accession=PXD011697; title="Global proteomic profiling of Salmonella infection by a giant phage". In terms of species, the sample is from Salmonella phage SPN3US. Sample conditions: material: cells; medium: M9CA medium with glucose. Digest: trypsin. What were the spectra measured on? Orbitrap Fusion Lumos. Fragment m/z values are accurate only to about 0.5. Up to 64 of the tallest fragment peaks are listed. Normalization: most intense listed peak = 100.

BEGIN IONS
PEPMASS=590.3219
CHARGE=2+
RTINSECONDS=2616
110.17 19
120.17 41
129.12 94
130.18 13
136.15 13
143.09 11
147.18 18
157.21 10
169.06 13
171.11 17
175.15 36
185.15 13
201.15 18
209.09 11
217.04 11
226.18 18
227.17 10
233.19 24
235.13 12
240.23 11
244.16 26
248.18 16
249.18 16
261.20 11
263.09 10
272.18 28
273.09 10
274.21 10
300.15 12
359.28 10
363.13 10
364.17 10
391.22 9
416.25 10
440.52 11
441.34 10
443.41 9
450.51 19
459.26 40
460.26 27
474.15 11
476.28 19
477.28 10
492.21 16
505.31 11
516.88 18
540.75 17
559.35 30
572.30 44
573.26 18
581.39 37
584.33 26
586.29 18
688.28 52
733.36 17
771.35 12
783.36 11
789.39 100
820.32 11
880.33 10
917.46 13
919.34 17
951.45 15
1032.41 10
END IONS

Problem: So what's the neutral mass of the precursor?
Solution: (m/z − 1.00728) × 2 = 1178.629 Da.

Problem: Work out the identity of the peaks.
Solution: 175.15 y1 | 359.28 y3 | 460.26 y4 | 559.35 y5 | 688.28 y6 | 789.39 y7 | 917.46 y8 | 459.26 y8²⁺ | 1032.41 y9 | 516.88 y9²⁺ | 263.09 b2 | 391.22 b3 | 492.21 b4 | 474.15 b4-H2O | 235.13 a2 | 363.13 a3 | 581.39 precursor-H2O²⁺

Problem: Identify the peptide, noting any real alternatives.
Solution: FDKTEVTALR
Assignment confidence: confident
Next best: n/a

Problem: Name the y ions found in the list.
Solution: y1, y3, y4, y5, y6, y7, y8 and y9.

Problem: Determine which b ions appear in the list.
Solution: b2, b3 and b4.